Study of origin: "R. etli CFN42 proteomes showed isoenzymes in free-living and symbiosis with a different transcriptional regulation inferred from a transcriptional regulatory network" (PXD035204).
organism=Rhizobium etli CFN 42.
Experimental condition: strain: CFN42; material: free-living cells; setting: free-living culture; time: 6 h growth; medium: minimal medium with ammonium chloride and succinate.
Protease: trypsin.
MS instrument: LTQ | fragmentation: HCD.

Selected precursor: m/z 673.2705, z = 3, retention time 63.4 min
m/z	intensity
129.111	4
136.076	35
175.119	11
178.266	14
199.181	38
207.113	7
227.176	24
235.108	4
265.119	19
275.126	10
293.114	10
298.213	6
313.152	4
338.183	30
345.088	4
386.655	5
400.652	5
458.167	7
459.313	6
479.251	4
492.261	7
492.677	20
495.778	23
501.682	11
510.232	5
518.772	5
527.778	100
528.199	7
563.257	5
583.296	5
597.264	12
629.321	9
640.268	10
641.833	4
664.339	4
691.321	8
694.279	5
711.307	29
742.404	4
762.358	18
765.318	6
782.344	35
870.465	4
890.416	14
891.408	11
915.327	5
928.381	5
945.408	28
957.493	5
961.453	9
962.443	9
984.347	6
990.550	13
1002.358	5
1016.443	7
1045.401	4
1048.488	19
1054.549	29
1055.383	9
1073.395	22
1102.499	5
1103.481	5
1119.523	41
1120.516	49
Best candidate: HHSMFC(cam)DSAYANSGDYR
How sure: 0.99
Mods: carbamidomethylation on C6 | Monoisotopic mass: 2016.7843 Da | Precursor error: +2.7 ppm | Explained intensity: 38% | Backbone bonds with an ion: 12 of 16 | Neutral mass: 2016.790 Da | Residues the ladder does not order: S3-F5, G14-D15
Peak identities:
129.111	4	unassigned
136.076	35	Imm-Y
175.119	11	y1+
178.266	14	unassigned
199.181	38	unassigned
207.113	7	unassigned
227.176	24	unassigned
235.108	4	unassigned
265.119	19	unassigned
275.126	10	b2+
293.114	10	unassigned
298.213	6	unassigned
313.152	4	unassigned
338.183	30	y2+
345.088	4	unassigned
386.655	5	unassigned
400.652	5	b6++
458.167	7	b7++
459.313	6	unassigned
479.251	4	unassigned
492.261	7	unassigned
492.677	20	b8-H2O++
495.778	23	unassigned
501.682	11	b8++
510.232	5	y4+
518.772	5	unassigned
527.778	100	unassigned
528.199	7	b9-H2O++
563.257	5	unassigned
583.296	5	unassigned
597.264	12	y5+
629.321	9	unassigned
640.268	10	b5+
641.833	4	unassigned
664.339	4	unassigned
691.321	8	unassigned
694.279	5	y6-NH3+
711.307	29	y6+
742.404	4	unassigned
762.358	18	unassigned
765.318	6	y7-NH3+
782.344	35	y7+
870.465	4	unassigned
890.416	14	unassigned
891.408	11	unassigned
915.327	5	b7+
928.381	5	y8-NH3+
945.408	28	y8+
957.493	5	unassigned
961.453	9	unassigned
962.443	9	unassigned
984.347	6	b8-H2O+
990.550	13	unassigned
1002.358	5	b8+
1016.443	7	y9+
1045.401	4	a9+
1048.488	19	unassigned
1054.549	29	unassigned
1055.383	9	b9-H2O+
1073.395	22	b9+
1102.499	5	unassigned
1103.481	5	y10+
1119.523	41	unassigned
1120.516	49	unassigned
Apparently also in the isolation window: IIASAQAQMQER (2+), giving b2+ 227.176, b3+ 298.213, y5+ 691.321, y6+ 762.358, y7+ 890.416, y8+ 961.453, y9+ 1048.488, y10+ 1119.523